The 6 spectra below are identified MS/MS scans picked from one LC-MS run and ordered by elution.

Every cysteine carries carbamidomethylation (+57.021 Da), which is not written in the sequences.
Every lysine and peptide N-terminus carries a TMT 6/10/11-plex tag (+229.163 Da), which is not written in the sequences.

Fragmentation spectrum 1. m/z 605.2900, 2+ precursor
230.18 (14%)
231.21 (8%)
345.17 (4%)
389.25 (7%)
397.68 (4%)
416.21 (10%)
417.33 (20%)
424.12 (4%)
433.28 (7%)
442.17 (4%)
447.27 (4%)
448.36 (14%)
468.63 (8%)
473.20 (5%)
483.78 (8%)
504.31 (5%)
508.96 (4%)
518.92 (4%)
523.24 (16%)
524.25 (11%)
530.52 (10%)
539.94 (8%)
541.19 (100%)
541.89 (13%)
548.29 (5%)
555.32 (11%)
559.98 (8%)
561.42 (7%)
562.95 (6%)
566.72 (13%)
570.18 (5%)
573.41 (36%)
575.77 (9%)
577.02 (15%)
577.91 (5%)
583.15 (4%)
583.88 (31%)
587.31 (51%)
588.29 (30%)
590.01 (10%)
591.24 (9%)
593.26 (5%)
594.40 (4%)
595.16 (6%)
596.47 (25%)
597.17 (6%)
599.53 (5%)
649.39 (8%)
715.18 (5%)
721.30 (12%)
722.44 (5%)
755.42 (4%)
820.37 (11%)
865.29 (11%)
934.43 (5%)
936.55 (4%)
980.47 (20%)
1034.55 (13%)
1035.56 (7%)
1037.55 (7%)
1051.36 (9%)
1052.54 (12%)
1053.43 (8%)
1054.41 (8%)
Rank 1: DSECVNTR
Probability: 90%
Taxon: Mus musculus
Peak assignments: 345.17 (b1), 433.28 (y7^2), 561.42 (b3), 596.47 (prec-H2O^2), 649.39 (y5), 721.30 (b4), 722.44 (b4 isotope), 820.37 (b5), 865.29 (y7), 934.43 (b6)

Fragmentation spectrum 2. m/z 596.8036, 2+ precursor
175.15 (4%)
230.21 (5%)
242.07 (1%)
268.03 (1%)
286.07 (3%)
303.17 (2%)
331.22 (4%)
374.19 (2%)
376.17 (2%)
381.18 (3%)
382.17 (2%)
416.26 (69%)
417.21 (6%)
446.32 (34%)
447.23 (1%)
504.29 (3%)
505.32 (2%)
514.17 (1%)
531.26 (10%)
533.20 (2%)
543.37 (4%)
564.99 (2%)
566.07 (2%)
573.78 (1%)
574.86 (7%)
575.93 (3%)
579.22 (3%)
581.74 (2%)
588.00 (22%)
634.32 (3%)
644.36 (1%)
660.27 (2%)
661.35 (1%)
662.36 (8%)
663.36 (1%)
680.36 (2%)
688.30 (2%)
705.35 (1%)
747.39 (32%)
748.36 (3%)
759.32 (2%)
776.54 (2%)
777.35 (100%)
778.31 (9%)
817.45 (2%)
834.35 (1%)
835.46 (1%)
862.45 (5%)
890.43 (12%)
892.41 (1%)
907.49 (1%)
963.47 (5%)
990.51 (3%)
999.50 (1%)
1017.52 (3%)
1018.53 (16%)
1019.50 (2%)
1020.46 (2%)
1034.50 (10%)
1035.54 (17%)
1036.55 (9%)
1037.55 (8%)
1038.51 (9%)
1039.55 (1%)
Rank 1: TDSEDLQR
Probability: 99%
Taxon: Mus musculus
Peak assignments: 175.15 (y1), 331.22 (b1), 416.26 (y3), 417.21 (y3 isotope), 446.32 (b2), 447.23 (b2 isotope), 531.26 (y4), 533.20 (b3), 588.00 (prec-H2O^2), 634.32 (a4), 660.27 (y5), 662.36 (b4), 663.36 (b4 isotope), 747.39 (y6), 748.36 (y6 isotope), 759.32 (b5-H2O), 777.35 (b5), 778.31 (b5 isotope), 890.43 (b6), 990.51 (a7), 1018.53 (b7), 1019.50 (b7 isotope)

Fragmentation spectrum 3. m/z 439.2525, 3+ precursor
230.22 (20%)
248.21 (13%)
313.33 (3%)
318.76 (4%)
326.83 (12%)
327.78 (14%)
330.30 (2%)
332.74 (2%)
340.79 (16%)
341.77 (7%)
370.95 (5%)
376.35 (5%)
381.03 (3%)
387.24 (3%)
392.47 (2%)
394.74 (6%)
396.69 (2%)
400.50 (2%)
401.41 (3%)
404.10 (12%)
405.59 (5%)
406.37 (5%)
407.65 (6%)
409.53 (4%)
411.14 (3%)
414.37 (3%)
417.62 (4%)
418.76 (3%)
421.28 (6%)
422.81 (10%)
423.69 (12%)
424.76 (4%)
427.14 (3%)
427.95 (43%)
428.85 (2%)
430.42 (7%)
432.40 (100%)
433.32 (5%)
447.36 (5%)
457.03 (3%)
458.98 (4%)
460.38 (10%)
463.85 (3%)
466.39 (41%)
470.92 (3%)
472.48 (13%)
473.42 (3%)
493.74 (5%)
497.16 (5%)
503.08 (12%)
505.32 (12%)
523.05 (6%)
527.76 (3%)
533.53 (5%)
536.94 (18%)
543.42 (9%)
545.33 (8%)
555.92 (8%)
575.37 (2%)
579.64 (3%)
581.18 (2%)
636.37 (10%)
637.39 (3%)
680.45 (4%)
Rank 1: LEAHMEK
Probability: 90%
Taxon: Mus musculus
Peak assignments: 340.79 (b4^2), 376.35 (y1), 422.81 (y5^2), 472.48 (b2), 473.42 (b2 isotope), 505.32 (y2), 543.42 (b3), 636.37 (y3), 637.39 (y3 isotope), 680.45 (b4)

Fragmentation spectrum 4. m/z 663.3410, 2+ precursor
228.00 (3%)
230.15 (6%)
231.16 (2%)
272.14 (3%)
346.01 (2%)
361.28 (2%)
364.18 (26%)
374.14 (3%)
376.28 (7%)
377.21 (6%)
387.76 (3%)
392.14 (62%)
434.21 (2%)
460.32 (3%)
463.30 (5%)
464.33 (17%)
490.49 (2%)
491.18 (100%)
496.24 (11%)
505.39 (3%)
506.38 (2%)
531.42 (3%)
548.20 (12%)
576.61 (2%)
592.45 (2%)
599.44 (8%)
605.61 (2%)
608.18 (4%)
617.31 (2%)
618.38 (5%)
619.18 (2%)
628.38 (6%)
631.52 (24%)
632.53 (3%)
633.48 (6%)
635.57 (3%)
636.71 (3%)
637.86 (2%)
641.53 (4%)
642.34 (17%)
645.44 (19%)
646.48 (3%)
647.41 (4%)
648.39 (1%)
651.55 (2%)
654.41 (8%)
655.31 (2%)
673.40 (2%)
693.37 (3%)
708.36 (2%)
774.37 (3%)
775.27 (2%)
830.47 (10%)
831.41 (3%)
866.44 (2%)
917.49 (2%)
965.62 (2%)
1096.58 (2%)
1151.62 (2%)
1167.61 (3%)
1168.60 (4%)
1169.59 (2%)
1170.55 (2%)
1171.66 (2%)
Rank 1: MVASPDSYAR
Probability: 98%
Taxon: Mus musculus
Peak assignments: 361.28 (b1), 392.14 (y3-NH3), 460.32 (b2), 496.24 (y4), 531.42 (b3), 618.38 (b4), 619.18 (b4 isotope), 654.41 (prec-H2O^2), 830.47 (b6), 831.41 (b6 isotope), 866.44 (y8), 917.49 (b7), 965.62 (y9), 1151.62 (b9)

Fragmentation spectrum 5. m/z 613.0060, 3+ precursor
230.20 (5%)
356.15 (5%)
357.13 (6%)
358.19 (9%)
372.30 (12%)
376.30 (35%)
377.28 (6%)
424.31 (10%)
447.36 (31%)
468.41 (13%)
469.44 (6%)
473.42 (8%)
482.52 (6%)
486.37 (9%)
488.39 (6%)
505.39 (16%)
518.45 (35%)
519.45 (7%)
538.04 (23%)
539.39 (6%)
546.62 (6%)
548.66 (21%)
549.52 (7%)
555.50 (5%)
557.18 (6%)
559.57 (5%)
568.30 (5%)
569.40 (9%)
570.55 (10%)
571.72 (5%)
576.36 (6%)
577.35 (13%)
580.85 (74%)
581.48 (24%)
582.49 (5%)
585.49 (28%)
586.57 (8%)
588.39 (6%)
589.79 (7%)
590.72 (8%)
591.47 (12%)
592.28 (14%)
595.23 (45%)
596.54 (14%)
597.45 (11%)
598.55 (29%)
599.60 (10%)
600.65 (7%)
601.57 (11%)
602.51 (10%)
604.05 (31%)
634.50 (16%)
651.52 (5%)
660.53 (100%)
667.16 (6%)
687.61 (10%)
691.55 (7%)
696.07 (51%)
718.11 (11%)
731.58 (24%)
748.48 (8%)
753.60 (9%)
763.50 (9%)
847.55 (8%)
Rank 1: FQSVGVQVEEEK
Probability: 90%
Taxon: Mus musculus
Peak assignments: 376.30 (y1), 424.31 (b6^2), 505.39 (y2 or b2), 538.04 (b8^2), 592.28 (b3), 634.50 (y3), 691.55 (b4), 748.48 (b5), 763.50 (y4), 847.55 (b6)

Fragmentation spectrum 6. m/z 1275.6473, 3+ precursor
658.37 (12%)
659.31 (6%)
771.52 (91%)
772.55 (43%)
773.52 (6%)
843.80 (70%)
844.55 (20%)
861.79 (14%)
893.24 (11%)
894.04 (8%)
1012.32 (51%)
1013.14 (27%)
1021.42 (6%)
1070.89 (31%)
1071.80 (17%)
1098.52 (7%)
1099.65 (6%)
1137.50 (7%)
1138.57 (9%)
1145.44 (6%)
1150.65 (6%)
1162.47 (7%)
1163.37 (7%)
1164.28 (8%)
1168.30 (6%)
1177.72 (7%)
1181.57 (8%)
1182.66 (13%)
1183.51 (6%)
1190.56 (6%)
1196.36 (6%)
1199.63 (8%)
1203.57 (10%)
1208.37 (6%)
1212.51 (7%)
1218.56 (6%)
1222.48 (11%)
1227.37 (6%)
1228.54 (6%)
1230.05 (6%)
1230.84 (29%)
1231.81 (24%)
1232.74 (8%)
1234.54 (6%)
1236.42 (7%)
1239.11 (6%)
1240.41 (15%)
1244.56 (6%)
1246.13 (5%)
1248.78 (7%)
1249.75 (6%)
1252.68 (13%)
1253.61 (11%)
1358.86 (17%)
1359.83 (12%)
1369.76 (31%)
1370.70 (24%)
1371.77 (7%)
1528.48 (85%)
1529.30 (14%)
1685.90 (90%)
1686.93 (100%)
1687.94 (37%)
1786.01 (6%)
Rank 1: EEAVIPPATDTGETVETAVPTEGAPVEEAEAEK
Probability: 90%
Peak assignments: 658.37 (b4), 659.31 (b4 isotope), 771.52 (b5), 772.55 (b5 isotope), 843.80 (y14^2), 893.24 (y15^2), 1012.32 (b18-H2O^2), 1070.89 (b19^2), 1208.37 (y21^2), 1230.84 (y9), 1231.81 (y9 isotope), 1252.68 (b10), 1253.61 (b10 isotope), 1358.86 (y11), 1359.83 (y11 isotope), 1685.90 (y14), 1686.93 (y14 isotope)

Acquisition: Organism of origin: Mus musculus. The study tests whether alternative complement pathway factor B (Cfb) is needed for sub-RPE deposit formation in Efemp1 R345W knock-in mice, a model with features of age-related macular degeneration. Eye proteomes from aged mice of different genotypes were compared by TMT11 multiplexed quantitative proteomics. All runs are fractions of one pooled labelled sample. The proteins were cleaved with trypsin. Acquired on Orbitrap Fusion Lumos with CID. MS2 resolution: low (0.5 m/z tolerance).